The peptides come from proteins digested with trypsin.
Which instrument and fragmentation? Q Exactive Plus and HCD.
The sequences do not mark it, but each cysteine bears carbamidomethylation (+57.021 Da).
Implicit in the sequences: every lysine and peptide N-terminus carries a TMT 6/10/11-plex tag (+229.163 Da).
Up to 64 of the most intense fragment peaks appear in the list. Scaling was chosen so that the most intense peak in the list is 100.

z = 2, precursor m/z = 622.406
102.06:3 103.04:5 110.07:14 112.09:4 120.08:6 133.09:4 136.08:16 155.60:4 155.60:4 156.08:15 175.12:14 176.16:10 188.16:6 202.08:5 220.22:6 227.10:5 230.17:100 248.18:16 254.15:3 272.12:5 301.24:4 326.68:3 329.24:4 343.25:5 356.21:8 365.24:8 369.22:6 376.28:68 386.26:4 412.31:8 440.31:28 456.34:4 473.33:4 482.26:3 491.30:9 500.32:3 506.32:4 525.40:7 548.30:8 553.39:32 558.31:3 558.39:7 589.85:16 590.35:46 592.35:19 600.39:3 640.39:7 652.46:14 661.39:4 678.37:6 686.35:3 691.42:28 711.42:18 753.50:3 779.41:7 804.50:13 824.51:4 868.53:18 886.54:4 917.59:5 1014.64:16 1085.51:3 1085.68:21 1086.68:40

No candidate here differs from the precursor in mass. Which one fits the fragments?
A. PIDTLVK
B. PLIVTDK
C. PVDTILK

Candidate B. The counts of b and y ions that match are 5 for A, 11 for B and 3 for C.

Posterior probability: 0.99
Marked peaks: 376.28: y1, 491.30: y2, 592.35: y3, 691.42: y4, 804.50: y5, 917.59: y6, 440.31: b2, 553.39: b3, 652.46: b4, 753.50: b5, 868.53: b6, 412.31: a2, 525.40: a3, 230.17: intact tag